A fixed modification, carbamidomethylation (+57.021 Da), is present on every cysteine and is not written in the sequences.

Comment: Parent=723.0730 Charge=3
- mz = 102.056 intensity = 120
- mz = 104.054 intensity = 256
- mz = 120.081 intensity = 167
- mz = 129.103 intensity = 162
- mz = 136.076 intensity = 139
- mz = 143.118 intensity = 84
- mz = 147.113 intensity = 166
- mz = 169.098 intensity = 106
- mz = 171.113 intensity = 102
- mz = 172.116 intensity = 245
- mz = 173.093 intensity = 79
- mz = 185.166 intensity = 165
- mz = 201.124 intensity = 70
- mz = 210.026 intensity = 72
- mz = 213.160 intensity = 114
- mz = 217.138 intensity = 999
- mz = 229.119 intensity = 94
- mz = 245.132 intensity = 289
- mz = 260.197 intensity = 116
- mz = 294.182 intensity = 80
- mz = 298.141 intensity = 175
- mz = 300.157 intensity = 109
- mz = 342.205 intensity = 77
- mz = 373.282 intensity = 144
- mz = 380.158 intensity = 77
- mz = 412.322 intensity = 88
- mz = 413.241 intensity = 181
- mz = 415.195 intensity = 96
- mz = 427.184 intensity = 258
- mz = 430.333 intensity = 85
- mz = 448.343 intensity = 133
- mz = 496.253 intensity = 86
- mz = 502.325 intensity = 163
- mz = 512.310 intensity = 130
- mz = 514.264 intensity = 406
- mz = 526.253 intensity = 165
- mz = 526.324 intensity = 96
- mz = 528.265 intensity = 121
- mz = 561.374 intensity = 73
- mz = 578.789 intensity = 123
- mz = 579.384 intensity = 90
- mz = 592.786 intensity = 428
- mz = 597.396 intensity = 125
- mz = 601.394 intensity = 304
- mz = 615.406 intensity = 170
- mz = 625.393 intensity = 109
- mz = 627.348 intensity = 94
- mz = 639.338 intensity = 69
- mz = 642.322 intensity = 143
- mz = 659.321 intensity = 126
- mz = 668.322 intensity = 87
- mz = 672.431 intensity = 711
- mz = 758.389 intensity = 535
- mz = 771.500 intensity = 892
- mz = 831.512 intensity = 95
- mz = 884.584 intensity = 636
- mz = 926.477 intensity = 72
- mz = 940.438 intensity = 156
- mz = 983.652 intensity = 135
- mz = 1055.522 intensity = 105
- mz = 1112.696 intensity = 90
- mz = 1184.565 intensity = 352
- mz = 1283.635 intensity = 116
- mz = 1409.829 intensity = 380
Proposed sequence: MLGDNKVPAEEVLVAVELLK [0.99]
Mods: none; Calculated mass: 2166.1970 Da; Backbone bonds with an ion: 14 of 19; From protein: Charged multivesicular body protein 7 (CHMP7, Q8WUX9); Protein positions: 138-157; Organism: Homo sapiens
Peaks accounted for: imm(E) = 102.056 | imm(M) = 104.054 | y(1)-H2O = 129.103 | int. LG-CO = 143.118 | y(1) = 147.113 | int. PA = 169.098 | int. LG = 171.113 | int. VL-CO = 185.166 | int. EV-CO = 201.124 | int. VL = 213.160 | a(2) = 217.138 | int. EV = 229.119 | b(2) = 245.132 | y(2) = 260.197 | int. PAE = 298.141 | int. AVE = 300.157 | int. EVL = 342.205 | y(3) = 373.282 | int. AVEL = 413.241 | int. GDNK = 415.195 | int. PAEE = 427.184 | y(4) = 502.325 | int. PAEEV = 526.253 | b(10)²⁺ = 528.265 | b(11)²⁺ = 592.786 | y(5) = 601.394 | int. PAEEVL = 639.338 | b(12)²⁺ = 642.322 | b(6) = 659.321 | y(6) = 672.431 | b(7) = 758.389 | y(7) = 771.500 | y(8) = 884.584 | b(9) = 926.477 | y(9) = 983.652 | b(10) = 1055.522 | y(10) = 1112.696 | b(11) = 1184.565 | b(12) = 1283.635 | y(13) = 1409.829

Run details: The analysed material came from Homo sapiens. The sample: material: bladder tissue; method: LC-MS/MS, Q Exactive HF. Fragmentation method: HCD.